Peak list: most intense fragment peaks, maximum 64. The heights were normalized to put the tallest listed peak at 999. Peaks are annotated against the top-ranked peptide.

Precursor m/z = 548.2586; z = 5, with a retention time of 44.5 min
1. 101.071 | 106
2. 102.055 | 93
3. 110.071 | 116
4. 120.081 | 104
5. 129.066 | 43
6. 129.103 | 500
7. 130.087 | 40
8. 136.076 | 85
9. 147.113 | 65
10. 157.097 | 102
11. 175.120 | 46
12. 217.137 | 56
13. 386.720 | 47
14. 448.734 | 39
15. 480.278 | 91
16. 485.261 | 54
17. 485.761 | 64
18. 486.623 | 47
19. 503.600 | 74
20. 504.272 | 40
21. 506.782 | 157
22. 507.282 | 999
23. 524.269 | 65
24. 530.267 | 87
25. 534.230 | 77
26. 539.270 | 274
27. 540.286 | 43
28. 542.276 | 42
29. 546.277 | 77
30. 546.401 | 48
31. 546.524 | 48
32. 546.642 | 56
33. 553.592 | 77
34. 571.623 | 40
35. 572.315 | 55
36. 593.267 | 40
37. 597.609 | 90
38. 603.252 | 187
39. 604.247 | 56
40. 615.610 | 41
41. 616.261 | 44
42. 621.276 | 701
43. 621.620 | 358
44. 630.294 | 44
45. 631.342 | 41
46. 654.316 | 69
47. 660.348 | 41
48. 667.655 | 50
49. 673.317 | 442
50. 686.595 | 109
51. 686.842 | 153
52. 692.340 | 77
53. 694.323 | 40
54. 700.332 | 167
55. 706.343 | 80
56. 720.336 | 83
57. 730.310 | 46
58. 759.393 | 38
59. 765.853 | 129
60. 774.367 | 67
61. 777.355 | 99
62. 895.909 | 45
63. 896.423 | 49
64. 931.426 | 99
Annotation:
101.07	imm(Q)
102.06	imm(E)
110.07	imm(H)
120.08	imm(F)
129.10	y1-H2O
130.09	y1-NH3
147.11	y1
448.73	y7++
534.23	b4
597.61	y14+++
603.25	b5-H2O
631.34	y5
654.32	y16+++
673.32	y17+++
692.34	a6
706.34	y18+++
720.34	b6
765.85	y12-NH3++
774.37	y12++
777.36	b7
895.91	y14++
931.43	y15++
Leading candidate: DRDFSVGVADQHQQEEHQLDQQK
Estimated confidence: near certain, 99%
Other possibilities: none
Mods: none
Matched intensity: 36%
Measured neutral mass: 2736.257 Da
Order taken from the database: D1-F4, D10-Q11, H12-E16, H17-Q18, L19-Q22

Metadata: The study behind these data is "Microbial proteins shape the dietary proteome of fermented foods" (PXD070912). Sample details: material: tempeh; extract: SDS lysate, S-Trap tryptic peptides. enzyme=trypsin. How were the spectra acquired? On Orbitrap Exploris 480, using HCD.